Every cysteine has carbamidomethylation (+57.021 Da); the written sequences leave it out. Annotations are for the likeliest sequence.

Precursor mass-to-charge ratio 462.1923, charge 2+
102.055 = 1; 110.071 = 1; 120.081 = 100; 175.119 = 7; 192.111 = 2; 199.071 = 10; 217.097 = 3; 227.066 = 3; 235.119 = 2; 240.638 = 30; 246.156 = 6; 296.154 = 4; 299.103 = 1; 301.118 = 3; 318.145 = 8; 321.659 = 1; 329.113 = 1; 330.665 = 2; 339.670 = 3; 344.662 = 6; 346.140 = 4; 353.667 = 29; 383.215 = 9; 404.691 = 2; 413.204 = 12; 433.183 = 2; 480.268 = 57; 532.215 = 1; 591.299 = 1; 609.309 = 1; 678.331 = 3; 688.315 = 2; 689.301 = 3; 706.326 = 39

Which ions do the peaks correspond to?
175.119 (y1) | 246.156 (y2) | 383.215 (y3) | 480.268 (y4) | 240.638 (y4++) | 609.309 (y5) | 591.299 (y5-H2O) | 296.154 (y5-H2O++) | 678.331 (y6-H3PO4) | 339.670 (y6-H3PO4++) | 217.097 (b2-H3PO4) | 346.140 (b3-H3PO4) | 413.204 (precursor-H3PO4++) | 235.119 (int PH) | 102.055 (imm. E) | 110.071 (imm. H) | 120.081 (imm. F)

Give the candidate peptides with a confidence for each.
{"FS(+79.97)EPHAR": 0.99}

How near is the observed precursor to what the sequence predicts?
The theoretical value, m/z 462.1922, yields a relative error of +0.2 ppm.